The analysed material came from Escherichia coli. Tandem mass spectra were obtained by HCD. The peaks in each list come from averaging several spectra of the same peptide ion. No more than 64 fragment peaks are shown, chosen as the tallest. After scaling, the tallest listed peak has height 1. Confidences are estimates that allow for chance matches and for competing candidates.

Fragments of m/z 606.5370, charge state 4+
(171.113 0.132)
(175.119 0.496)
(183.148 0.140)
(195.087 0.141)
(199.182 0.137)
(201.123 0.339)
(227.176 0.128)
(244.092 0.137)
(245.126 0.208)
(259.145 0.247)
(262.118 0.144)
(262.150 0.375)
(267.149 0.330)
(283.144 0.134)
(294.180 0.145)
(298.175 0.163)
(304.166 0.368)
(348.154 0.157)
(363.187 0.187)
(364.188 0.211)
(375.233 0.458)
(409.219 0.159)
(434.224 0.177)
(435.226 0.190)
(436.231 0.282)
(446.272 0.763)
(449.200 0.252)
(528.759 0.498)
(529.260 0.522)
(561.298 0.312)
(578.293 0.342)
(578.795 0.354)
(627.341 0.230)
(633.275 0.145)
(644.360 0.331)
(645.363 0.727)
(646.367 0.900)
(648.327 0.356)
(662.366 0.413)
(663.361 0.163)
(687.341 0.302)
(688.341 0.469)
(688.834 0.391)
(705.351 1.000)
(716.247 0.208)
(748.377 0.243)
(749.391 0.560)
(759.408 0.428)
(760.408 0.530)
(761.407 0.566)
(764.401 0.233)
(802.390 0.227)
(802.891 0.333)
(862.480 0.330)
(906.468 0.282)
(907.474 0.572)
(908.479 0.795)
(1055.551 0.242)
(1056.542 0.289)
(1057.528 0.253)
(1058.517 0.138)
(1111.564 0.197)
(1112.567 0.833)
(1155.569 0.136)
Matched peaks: 175.119 (y1), 409.219 (y3), 662.366 (y6), 749.391 (y7), 862.480 (y8), 1056.542 (y10), 663.361 (y6 iso1), 1057.528 (y10 iso1), 1058.517 (y10 iso2)
Potential peptides: {"N(deam)EQDGGDLVYFQGHISPGVYAR": 0.45, "NEQDGGDLVYFQ(deam)GHISPGVYAR": 0.40}
Too few site-determining ions to place the modification firmly.
Protein: Pyruvate dehydrogenase E1 component (aceE, P0AFG8)
Protein positions: 130-151
Species: Escherichia coli